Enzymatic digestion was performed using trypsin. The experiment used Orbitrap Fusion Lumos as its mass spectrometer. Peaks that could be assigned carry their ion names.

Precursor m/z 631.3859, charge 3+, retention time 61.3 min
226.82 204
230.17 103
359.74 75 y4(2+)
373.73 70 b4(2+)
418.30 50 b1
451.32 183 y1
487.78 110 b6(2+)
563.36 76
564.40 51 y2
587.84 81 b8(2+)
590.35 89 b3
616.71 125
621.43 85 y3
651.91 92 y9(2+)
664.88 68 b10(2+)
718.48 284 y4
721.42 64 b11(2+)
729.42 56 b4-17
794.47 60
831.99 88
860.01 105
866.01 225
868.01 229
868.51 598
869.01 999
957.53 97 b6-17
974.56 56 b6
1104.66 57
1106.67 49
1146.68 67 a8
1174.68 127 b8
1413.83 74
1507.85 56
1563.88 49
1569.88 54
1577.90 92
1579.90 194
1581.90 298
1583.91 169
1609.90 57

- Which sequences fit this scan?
  (tmtpro)-LGDRVEVTPGLK(tmtpro) (confidence 0.99)

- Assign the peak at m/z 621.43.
  It is y3 at m/z 621.43: the last 3 residues (GLK), charge 1+.

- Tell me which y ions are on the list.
  y1, y2, y3, y4 and y9.